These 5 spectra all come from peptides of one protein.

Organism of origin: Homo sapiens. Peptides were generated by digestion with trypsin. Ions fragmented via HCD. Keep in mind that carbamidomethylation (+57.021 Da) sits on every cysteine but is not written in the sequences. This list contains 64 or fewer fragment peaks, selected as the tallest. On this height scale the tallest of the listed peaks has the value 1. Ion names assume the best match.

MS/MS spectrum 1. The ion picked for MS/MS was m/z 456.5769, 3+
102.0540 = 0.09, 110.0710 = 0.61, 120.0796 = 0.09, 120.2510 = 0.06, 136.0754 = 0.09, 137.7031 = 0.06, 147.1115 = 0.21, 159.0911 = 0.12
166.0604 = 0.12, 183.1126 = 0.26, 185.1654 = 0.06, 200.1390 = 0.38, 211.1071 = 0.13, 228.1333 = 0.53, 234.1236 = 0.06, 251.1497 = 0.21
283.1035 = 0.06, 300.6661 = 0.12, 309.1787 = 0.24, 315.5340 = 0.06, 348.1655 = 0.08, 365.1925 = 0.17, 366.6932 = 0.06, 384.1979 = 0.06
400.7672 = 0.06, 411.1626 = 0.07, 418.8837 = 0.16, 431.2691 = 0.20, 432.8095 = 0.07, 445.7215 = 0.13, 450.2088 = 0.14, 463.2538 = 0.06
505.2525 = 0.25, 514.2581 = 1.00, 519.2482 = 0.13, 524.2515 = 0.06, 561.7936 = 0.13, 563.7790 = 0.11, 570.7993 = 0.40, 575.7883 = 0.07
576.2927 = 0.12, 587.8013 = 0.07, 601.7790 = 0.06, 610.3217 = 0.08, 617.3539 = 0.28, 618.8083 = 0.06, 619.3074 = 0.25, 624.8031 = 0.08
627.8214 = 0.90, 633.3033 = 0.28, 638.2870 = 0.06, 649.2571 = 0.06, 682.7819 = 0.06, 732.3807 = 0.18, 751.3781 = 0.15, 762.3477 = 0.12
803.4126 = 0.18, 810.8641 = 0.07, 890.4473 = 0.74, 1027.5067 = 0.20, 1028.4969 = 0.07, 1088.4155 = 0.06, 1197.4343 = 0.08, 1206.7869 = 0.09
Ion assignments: y1 +K = 147.1115, y3 +QR = 431.2691, y4 +W = 617.3539, y4^2+ = 309.1787, y5 +D = 732.3807, y5^2+ = 366.6932, y6 +A = 803.4126, y7 +S = 890.4473, y7^2+ = 445.7215, y8 +H = 1027.5067, y8^2+ = 514.2581, y9^2+ +L = 570.7993, y10^2+ +N = 627.8214, y10^3+ = 418.8837, b2 +LN = 228.1333, b7 = 751.3781, y4-NH3^2+ = 300.6661, y8-H2O^2+ = 505.2525, y9-H2O^2+ = 561.7936, y10-H2O^2+ = 618.8083, y10-NH3^2+ = 619.3074, b2-NH3 = 211.1071, b9-H2O^2+ = 524.2515, a2 = 200.1390, int. LH = 251.1497, int. NLH = 365.1925, int. HSAD = 411.1626, immonium H = 110.0710, immonium W = 159.0911
Suggested sequence: LNLHSADWQRK (confidence 99%)

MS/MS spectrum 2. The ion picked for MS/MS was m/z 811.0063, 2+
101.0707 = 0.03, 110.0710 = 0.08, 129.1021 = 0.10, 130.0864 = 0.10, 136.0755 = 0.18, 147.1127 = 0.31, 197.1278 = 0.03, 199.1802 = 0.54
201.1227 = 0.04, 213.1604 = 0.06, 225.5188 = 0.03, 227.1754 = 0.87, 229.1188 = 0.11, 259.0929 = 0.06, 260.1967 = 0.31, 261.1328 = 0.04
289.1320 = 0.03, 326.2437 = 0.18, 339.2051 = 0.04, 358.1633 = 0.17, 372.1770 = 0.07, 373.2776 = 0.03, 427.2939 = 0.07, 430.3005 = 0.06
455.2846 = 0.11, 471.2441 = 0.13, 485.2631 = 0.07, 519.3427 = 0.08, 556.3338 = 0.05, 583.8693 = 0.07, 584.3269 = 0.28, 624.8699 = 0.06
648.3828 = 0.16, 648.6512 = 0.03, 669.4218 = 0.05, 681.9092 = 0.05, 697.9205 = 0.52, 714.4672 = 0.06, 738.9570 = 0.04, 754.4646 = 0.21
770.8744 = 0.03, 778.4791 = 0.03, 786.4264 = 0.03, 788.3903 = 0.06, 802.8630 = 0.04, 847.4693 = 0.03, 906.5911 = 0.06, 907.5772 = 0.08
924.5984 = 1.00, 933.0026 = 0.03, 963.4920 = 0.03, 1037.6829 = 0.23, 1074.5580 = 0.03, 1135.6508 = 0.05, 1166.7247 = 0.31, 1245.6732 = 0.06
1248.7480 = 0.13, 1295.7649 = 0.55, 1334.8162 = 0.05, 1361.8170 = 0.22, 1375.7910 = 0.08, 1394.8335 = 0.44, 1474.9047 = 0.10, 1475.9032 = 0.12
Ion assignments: y1 +K = 147.1127, y2 +L = 260.1967, y3 +I = 373.2776, y4 +G = 430.3005, y6 +RQ = 714.4672, y8 +PL = 924.5984, y9 +L = 1037.6829, y9^2+ = 519.3427, y10 +E = 1166.7247, y10^2+ = 583.8693, y11 +E = 1295.7649, y11^2+ = 648.3828, y12 +V = 1394.8335, y12^2+ = 697.9205, y13^2+ +L = 754.4646, b2 +LL = 227.1754, b3 +V = 326.2437, b4 +E = 455.2846, b5 +E = 584.3269, b11^2+ = 624.8699, b12 +I = 1361.8170, b13 +L = 1474.9047, y1-H2O = 129.1021, y1-NH3 = 130.0864, y8-NH3 = 907.5772, a2 = 199.1802, a4 = 427.2939, a5 = 556.3338, int. VE-CO = 201.1227, int. LV = 213.1604, int. VE = 229.1188, int. EE = 259.0929, int. VEE = 358.1633, int. EEL = 372.1770, int. LVEE = 471.2441, immonium Q = 101.0707, b13 13C = 1475.9032
Suggested sequence: LLVEELPLRQGILK (confidence 99%)

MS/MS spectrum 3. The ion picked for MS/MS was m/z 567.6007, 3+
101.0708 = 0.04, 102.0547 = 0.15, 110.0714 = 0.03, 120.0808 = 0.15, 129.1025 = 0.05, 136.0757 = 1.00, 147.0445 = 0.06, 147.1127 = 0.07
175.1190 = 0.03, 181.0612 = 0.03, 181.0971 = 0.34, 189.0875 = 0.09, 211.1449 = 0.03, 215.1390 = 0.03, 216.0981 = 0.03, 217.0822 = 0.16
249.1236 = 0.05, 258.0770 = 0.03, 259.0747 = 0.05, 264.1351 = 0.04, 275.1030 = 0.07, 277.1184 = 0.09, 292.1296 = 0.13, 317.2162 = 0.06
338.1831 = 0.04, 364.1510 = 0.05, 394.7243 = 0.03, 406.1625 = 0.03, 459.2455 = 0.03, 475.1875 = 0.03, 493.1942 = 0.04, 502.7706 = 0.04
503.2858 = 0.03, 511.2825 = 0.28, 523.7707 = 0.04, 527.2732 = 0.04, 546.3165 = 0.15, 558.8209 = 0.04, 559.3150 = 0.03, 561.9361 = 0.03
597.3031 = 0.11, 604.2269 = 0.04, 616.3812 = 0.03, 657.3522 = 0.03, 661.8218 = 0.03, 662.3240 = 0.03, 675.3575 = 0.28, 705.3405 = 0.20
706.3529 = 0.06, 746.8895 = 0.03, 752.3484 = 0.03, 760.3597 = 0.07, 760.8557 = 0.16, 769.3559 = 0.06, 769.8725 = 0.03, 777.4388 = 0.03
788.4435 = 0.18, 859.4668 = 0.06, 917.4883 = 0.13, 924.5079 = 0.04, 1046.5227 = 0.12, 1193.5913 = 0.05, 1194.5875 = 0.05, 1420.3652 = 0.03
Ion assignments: y1 +K = 147.1127, y4 +GRW = 546.3165, y5 +E = 675.3575, y5^2+ = 338.1831, y6 +I = 788.4435, y6^2+ = 394.7243, y7 +E = 917.4883, y7^2+ = 459.2455, y8 +E = 1046.5227, y8^2+ = 523.7707, y9 +F = 1193.5913, y9^2+ = 597.3031, y10^2+ +E = 661.8218, y11^2+ +S = 705.3405, b2 +YQ = 292.1296, y1-H2O = 129.1025, y5-H2O = 657.3522, y12-H2O^2+ = 760.3597, y12-NH3^2+ = 760.8557, b2-NH3 = 275.1030, a2 = 264.1351, int. SE-CO = 189.0875, int. QS = 216.0981, int. SE = 217.0822, int. EF-CO = 249.1236, int. EF = 277.1184, int. SEF = 364.1510, int. EFE = 406.1625, int. SEFE = 493.1942, immonium Q = 101.0708, immonium E = 102.0547, immonium F = 120.0808, immonium Y = 136.0757, y10^2+ 13C = 662.3240, y9 13C = 1194.5875
Suggested sequence: YQSEFEEIEGRWK (confidence 99%)

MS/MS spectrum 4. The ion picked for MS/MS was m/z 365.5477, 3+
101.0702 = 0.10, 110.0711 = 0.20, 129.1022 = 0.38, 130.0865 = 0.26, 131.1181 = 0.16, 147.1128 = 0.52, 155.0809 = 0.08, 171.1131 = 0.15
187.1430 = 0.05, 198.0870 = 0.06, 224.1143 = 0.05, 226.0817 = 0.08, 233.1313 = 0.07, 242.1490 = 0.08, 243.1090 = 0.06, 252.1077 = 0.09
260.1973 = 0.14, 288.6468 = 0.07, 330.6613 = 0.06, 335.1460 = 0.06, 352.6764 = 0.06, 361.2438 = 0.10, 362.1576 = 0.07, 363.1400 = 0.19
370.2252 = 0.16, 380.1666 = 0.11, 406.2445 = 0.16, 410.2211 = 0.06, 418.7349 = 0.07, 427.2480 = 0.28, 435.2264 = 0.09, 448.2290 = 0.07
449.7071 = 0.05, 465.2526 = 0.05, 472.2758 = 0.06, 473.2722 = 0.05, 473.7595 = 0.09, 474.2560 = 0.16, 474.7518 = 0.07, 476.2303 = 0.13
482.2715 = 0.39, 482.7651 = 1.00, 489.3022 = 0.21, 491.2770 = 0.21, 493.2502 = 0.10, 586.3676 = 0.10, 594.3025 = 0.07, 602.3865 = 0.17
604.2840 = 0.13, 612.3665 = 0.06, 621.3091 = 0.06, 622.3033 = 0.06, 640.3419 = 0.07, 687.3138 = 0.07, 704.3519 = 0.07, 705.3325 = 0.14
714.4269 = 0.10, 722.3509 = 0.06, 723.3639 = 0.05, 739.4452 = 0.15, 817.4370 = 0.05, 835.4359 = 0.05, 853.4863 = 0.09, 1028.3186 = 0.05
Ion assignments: y1 +K = 147.1128, y2 +L = 260.1973, y3 +T = 361.2438, y4 +Q = 489.3022, y5 +I = 602.3865, y6 +H = 739.4452, y6^2+ = 370.2252, y7 +N = 853.4863, y7^2+ = 427.2480, y8^2+ +Q = 491.2770, b2 +IQ = 242.1490, b4 +NH = 493.2502, b7 +IQT = 835.4359, y1-H2O = 129.1022, y1-NH3 = 130.0865, y4-NH3 = 472.2758, y7-NH3^2+ = 418.7349, y8-H2O^2+ = 482.2715, y8-NH3^2+ = 482.7651, b7-H2O = 817.4370, a4 = 465.2526, int. NH-CO = 224.1143, int. QN = 243.1090, int. NH = 252.1077, int. QNH = 380.1666, immonium Q = 101.0702, immonium H = 110.0711
Suggested sequence: IQNHIQTLK (confidence 99%)

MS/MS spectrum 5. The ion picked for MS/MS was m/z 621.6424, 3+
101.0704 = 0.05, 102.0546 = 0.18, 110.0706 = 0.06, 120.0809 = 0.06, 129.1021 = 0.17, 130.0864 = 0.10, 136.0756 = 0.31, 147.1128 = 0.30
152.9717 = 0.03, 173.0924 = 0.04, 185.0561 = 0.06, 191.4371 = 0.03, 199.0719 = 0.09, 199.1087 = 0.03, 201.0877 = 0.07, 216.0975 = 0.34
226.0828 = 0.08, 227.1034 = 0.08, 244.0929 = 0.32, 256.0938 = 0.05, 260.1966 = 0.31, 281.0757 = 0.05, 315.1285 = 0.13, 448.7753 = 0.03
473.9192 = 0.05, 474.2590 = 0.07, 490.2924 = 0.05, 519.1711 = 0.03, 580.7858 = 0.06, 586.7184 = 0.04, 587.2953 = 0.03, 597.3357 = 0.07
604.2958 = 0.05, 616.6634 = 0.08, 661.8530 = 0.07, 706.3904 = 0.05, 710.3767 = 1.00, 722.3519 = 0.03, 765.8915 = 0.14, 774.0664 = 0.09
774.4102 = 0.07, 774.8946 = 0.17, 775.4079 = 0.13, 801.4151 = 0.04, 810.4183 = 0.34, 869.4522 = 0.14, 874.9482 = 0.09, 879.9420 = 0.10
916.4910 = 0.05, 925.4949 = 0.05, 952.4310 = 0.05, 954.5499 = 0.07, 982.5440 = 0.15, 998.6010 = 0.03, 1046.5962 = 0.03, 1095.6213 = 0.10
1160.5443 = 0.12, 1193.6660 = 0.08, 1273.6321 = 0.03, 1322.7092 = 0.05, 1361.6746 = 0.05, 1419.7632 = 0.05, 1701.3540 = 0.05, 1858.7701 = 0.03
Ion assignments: y1 +K = 147.1128, y2 +L = 260.1966, y4 +TE = 490.2924, y9 = 1046.5962, y10 +F = 1193.6660, y10^2+ = 597.3357, y11 +E = 1322.7092, y11^2+ = 661.8530, y12 +P = 1419.7632, y12^2+ = 710.3767, y13^2+ +E = 774.8946, y14^2+ +A = 810.4183, y15^2+ +E = 874.9482, b2 +NE = 244.0929, b3 +A = 315.1285, y1-H2O = 129.1021, y1-NH3 = 130.0864, y13-H2O^2+ = 765.8915, y14-H2O^2+ = 801.4151, b2-H2O = 226.0828, a2 = 216.0975, int. EA-CO = 173.0924, int. EP-CO = 199.1087, int. EA = 201.0877, int. EP = 227.1034, immonium E = 102.0546, immonium F = 120.0809
Suggested sequence: NEAEPEFASRLETELK (confidence 99%)

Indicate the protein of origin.
Dystrophin (DMD, P11532).